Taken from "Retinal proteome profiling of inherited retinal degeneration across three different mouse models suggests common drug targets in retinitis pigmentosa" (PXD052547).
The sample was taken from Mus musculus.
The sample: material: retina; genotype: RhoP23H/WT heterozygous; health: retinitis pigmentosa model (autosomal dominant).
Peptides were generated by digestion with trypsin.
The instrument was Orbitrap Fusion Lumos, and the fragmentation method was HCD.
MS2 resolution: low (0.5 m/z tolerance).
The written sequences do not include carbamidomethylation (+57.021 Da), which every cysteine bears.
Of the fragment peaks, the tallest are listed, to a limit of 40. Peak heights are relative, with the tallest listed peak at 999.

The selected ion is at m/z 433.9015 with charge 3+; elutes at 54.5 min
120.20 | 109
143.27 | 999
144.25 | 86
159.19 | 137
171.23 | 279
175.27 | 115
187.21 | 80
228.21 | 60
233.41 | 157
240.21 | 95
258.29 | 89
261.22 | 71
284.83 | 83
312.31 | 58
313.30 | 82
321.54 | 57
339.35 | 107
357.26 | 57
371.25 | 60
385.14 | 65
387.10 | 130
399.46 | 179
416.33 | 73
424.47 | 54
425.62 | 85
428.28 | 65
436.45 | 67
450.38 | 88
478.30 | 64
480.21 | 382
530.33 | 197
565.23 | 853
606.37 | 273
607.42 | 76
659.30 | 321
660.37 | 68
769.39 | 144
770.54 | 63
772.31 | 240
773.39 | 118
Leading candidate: GLGISVLEMSHR isolated at M+1 - 90%; else AVNWGIQAWVR - 5%
Different peptides fit this precursor.
Molecular formula: C55H95N17O17S | Matched intensity: 71% | Cleavages seen: 10 of 11 | Observed mass: 1298.683 Da (M+1 peak)
Fragment matches under the best match: {"a2": 143.27, "y10^2+": 565.23, "y8^2+": 480.21, "y5": 659.30, "b2": 171.23, "y6": 772.31, "y4": 530.33, "y3": 399.46, "b8": 769.39, "y6^2+": 387.10, "y6 isotope": 773.39, "y1": 175.27, "y6^3+": 258.29, "a4": 313.30, "y5 isotope": 660.37, "y7^2+": 436.45, "b5": 428.28, "b8 isotope": 770.54, "b3": 228.21, "y2": 312.31}